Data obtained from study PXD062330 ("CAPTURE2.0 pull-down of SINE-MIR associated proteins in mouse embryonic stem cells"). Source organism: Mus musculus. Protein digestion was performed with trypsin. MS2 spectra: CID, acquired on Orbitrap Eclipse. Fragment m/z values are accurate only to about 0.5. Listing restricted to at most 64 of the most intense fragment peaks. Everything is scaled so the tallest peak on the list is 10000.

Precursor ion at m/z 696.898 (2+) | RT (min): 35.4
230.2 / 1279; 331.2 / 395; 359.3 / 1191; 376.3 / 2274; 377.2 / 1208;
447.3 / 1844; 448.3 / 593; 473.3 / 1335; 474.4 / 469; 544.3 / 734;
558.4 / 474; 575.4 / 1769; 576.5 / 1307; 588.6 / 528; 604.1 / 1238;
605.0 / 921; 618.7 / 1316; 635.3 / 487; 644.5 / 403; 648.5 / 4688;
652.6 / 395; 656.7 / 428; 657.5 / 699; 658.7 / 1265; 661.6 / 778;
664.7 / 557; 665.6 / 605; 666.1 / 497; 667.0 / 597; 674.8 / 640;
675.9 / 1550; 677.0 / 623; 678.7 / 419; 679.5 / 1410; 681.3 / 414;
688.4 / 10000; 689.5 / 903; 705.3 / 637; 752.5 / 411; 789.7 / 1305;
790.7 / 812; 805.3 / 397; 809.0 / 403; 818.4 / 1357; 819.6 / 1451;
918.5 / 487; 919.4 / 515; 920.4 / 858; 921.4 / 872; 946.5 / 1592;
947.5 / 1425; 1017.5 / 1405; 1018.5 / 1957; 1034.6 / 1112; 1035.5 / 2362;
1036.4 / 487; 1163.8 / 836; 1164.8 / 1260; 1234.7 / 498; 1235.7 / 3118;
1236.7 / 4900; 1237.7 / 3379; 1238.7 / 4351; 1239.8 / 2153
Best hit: [TMT6plex]-ENMTLQAK[TMT6plex] (0.99)
Monoisotopic mass: 1391.7848 Da | Share of listed intensity explained: 20% | Backbone bonds with an ion: 6 of 7 | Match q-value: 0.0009 | Protein: DNA topoisomerase 2-alpha (Top2a, Q01320) | Protein positions: 378-385 | Taxon: Mus musculus | Observed mass: 1391.781 Da | Stretches of unproven order: M3-T4
Matched peaks: a1 = 331.2 | b1 = 359.3 | y1 = 376.3 | y2 = 447.3 | y2 13C = 448.3 | b2 = 473.3 | b2 13C = 474.4 | y3-NH3 = 558.4 | y3 = 575.4 | b4 = 705.3 | b5 = 818.4 | a6 = 918.5 | b6 = 946.5 | b7 = 1017.5 | y7 = 1034.6